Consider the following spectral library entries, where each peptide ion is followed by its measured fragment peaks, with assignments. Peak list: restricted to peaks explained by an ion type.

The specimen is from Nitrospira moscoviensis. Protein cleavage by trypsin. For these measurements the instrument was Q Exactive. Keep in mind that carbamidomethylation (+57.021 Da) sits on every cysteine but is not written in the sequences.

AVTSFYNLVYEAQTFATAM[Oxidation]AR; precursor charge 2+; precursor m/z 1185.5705
[171.112,22] <b2>
[175.118,17] <y1>
[246.155,13] <y2>
[254.148,17] <b3-H2O>
[272.160,8] <b3>
[329.191,7] <y3-CH4SO>
[341.180,19] <b4-H2O>
[391.196,12] <internal YNL>
[393.189,11] <y3>
[400.230,11] <y4-CH4SO>
[425.180,10] <internal FYN>
[464.226,10] <y4>
[488.249,13] <b5-H2O>
[501.275,10] <y5-CH4SO>
[506.259,8] <b5>
[565.274,17] <y5>
[572.311,16] <y6-CH4SO>
[636.310,18] <y6>
[669.325,8] <b6>
[719.383,11] <y7-CH4SO>
[766.339,7] <b7-NH3>
[820.429,13] <y8-CH4SO>
[878.439,8] <b8-H2O>
[879.427,10] <b8-NH3>
[884.426,11] <y8>
[896.446,15] <b8>
[948.489,17] <y9-CH4SO>
[1012.486,15] <y9>
[1019.521,42] <y10-CH4SO>
[1083.517,20] <y10>
[1148.562,35] <y11-CH4SO>
[1212.557,20] <y11>
[1311.626,100] <y12-CH4SO>
[1375.623,47] <y12>
[1410.693,60] <y13-CH4SO>
[1474.696,21] <y13>
[1523.776,22] <y14-CH4SO>
[1701.816,10] <y15>
Confidence in the match: almost certain

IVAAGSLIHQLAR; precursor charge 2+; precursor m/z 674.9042
[110.072,22] <Imm-H>
[112.087,13] <Imm-R-NH3>
[175.118,45] <y1>
[185.164,100] <a2>
[201.122,26] <internal SL>
[213.159,64] <b2>
[284.194,25] <b3>
[287.133,15] <internal AAGS>
[487.293,16] <y4>
[533.309,30] <y10++>
[568.829,17] <y11++>
[624.350,48] <y5>
[737.433,16] <y6>
[850.516,26] <y7>
[994.570,36] <y9>
[1065.597,24] <y10>
[1136.653,70] <y11>
Confidence in the match: almost certain

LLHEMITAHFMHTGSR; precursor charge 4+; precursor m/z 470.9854
[175.118,59] <y1>
[199.180,70] <a2>
[270.137,59] <y5-H2O++>
[279.142,30] <y5++>
[310.150,31] <internal TAH>
[319.173,82] <y3>
[356.169,23] <internal AHF>
[364.233,33] <b3>
[409.190,32] <y7-H2O++>
[420.217,84] <y4>
[486.722,76] <y8++>
[493.275,39] <b4>
[511.232,26] <internal LHEM>
[522.245,34] <y9++>
[539.269,36] <y5-H2O>
[557.275,83] <y5>
[572.768,29] <y10++>
[624.316,37] <b5>
[670.313,24] <y6-H2O>
[688.316,100] <y6>
[835.384,96] <y7>
Confidence in the match: almost certain

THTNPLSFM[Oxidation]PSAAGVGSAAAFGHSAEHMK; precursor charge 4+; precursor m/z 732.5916
[238.118,33] <internal PSA-H2O>
[239.113,100] <b2>
[256.128,61] <internal PSA>
[367.184,44] <b7-H2O++>
[415.212,35] <y3>
[454.204,94] <b4>
[628.300,29] <y20+++>
[664.340,31] <b6>
[751.365,48] <b7>
[778.867,48] <y16++>
[839.377,44] <y7>
[849.905,43] <y18++>
[896.398,91] <y8>
[898.441,51] <b8>
[941.945,91] <y20++>
[1043.474,58] <y9>
[1045.474,85] <b9>
[1185.541,78] <y11>
[1400.638,61] <y14>
Confidence in the match: almost certain